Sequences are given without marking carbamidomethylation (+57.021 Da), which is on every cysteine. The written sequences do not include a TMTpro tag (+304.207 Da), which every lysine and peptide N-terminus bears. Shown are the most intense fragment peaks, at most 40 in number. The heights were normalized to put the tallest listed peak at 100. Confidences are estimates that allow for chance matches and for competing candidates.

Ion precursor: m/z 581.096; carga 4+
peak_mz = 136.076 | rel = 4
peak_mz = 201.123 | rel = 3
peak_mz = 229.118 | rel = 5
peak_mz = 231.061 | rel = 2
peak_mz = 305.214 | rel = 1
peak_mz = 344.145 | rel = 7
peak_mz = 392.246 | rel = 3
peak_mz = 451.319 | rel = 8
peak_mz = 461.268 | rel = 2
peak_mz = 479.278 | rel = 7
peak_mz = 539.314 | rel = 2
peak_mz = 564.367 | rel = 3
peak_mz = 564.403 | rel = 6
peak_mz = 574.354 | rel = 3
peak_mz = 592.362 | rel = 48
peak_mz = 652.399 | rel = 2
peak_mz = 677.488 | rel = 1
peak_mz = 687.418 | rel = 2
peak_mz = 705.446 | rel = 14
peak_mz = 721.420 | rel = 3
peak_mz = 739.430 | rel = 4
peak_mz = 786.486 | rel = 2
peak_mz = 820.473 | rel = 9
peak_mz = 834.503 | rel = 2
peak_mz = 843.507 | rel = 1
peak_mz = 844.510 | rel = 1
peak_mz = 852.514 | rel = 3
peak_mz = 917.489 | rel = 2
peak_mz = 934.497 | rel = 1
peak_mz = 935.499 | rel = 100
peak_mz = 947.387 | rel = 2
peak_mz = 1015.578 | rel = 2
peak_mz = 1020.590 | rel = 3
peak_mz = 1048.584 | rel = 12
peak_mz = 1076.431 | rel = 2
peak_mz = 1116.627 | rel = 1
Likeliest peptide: YALSLYTQATDLLIK (very likely)
Elemental formula: C96[13C]14H179N19[15N]4O30
Calculated mass: 2320.3539 Da
Protein: Protein unc-13 homolog A (Unc13a, Q62768)
Species: Rattus norvegicus
Measured neutral mass: 2320.355 Da
Order taken from the database: Y1-A2, Q8-L12
Peaks accounted for:
Imm-Y: 136.076
whole tag: 305.214
y1: 451.319
b2: 539.314
y2: 564.403
b3: 652.399
y3: 677.488
b4-H2O: 721.420
b4: 739.430
b5-H2O: 834.503
b5: 852.514
b6: 1015.578
b7: 1116.627

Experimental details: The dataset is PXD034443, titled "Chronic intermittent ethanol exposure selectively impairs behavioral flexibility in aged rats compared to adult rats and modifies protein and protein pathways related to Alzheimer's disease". Taxon: Rattus norvegicus. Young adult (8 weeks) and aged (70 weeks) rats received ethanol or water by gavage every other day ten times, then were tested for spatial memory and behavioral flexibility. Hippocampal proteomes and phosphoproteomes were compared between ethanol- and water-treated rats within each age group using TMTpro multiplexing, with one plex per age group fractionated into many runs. Sample details: material: hippocampus; time: young adult (8 weeks old at start); tmt mix: ethanol gavage and water gavage rats; fraction: 19. Digested with trypsin. The mass spectrometer used for acquisition was Q Exactive HF.